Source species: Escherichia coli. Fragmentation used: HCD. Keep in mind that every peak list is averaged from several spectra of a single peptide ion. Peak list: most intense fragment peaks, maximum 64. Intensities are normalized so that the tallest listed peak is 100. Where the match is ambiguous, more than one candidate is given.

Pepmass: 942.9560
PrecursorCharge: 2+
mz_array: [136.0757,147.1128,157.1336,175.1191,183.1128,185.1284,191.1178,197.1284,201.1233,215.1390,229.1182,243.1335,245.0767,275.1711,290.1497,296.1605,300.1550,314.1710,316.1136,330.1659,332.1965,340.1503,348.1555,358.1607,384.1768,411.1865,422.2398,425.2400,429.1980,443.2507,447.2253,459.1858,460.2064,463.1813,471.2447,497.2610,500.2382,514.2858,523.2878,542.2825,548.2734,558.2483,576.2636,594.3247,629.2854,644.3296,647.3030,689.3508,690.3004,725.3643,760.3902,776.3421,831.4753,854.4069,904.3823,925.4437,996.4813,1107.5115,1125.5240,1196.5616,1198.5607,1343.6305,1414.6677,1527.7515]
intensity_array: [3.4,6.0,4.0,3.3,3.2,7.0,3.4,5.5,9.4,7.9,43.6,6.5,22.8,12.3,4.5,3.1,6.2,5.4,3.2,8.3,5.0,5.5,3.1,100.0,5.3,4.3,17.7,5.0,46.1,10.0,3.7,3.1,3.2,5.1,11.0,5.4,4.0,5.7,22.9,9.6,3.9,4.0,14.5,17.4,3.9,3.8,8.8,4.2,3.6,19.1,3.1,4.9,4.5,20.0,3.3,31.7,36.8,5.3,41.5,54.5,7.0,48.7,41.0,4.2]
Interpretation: IDEIAFAEAAEMATFGAK, almost certain, 99%
Modifications: none | Elemental formula: C84H129N19O28S | Calculated monoisotopic mass: 1883.8975 Da | Bond coverage: 15 of 17 | Protein's organism: Escherichia coli
Peaks accounted for:
y1 147.1128
int. IA-28 157.1336
int. IA 185.1284
a2 201.1233
int. EI-28 215.1390
b2 229.1182
int. EI 243.1335
int. DE 245.0767
y3 275.1711
int. AFA 290.1497
int. EIA-18 296.1605
int. EIA 314.1710
a3 330.1659
int. IAF 332.1965
b3-18 340.1503
int. FAE 348.1555
b3 358.1607
y4 422.2398
int. DEIA 429.1980
a4 443.2507
b4 471.2447
a5 514.2858
y5 523.2878
b5 542.2825
y6 594.3247
b6 689.3508
y7 725.3643
b7 760.3902
y8 854.4069
y9 925.4437
y10 996.4813
y11-18 1107.5115
y11 1125.5240
y12 1196.5616
y13 1343.6305
y14 1414.6677
y15 1527.7515